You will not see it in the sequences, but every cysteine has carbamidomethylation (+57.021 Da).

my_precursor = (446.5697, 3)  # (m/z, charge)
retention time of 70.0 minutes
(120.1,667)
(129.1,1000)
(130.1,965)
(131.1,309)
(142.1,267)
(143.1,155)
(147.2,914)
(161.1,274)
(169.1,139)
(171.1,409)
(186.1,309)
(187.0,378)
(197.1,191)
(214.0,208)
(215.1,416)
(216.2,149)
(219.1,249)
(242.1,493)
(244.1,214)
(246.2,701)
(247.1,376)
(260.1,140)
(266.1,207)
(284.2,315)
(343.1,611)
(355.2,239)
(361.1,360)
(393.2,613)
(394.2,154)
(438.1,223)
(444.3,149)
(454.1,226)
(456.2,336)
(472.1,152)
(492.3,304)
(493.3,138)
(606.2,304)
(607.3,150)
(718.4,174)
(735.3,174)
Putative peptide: ITSATEENVFVK (0.99)
Elemental formula: C59H96N14O21
Matched intensity: 48%
Cleavages seen: 7 of 11
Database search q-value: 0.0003
Precursor neutral mass: 1336.687 Da
What each peak is:
147.2: y1
246.2: y2
393.2: y3
492.3: y4
606.2: y5
735.3: y6
215.1: b2
129.1: y1-H2O
718.4: y6-NH3
284.2: b3-H2O
355.2: b4-H2O
456.2: b5-H2O
197.1: b2-H2O or y3 2+
120.1: imm F
394.2: y3 iso1
607.3: y5 iso1

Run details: Organism(s): Mus musculus. Digested with trypsin. Fragments were measured at unit resolution, so match them within 0.5 m/z.